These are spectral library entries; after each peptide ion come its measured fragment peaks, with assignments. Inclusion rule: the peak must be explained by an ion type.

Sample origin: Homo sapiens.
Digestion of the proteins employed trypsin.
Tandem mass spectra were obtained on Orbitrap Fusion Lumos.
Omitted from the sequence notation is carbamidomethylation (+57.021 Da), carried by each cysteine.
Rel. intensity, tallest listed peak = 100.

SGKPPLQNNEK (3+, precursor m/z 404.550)
BEGIN PEAKS
- 129.101 | 100 [y1-H2O]
- 130.085 | 20 [y1-NH3]
- 147.112 | 25 [y1]
- 276.152 | 30 [y2]
- 370.209 | 87 [b4]
- 467.261 | 81 [b5]
- 470.251 | 63 [y8++]
- 504.245 | 57 [y4]
- 554.301 | 37 [y10-NH3++]
- 580.341 | 34 [b6]
- 615.274 | 76 [y5-NH3]
- 632.295 | 35 [y5]
- 842.429 | 32 [y7]
- 843.440 | 33 [y7 M+1]
- 939.479 | 59 [y8]
END PEAKS
P(correct): 0.99